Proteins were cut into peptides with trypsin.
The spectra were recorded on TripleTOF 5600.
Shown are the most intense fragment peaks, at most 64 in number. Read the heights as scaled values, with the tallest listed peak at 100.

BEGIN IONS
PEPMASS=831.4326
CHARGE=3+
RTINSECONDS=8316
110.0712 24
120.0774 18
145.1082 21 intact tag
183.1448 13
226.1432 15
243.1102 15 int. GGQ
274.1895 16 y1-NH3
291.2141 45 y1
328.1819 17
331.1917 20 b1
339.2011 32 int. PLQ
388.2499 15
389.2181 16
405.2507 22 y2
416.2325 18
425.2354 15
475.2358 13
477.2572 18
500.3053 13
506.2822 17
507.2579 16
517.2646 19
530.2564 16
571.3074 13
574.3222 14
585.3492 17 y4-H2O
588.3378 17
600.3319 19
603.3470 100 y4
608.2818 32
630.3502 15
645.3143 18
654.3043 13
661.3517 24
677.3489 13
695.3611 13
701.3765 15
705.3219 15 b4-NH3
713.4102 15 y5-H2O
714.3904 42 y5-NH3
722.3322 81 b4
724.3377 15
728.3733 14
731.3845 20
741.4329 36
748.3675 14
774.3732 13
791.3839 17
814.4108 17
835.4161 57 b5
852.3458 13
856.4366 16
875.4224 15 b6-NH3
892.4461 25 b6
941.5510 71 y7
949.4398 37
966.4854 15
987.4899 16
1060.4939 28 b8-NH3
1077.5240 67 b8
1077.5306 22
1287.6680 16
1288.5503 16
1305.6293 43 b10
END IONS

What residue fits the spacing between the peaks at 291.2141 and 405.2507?
Gap 114.0366: asparagine (N), residue mass 114.0429.

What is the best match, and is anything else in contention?
(itraq4)-WYNNIGGQIDFVPLQPTNK(itraq4)
Match confidence: high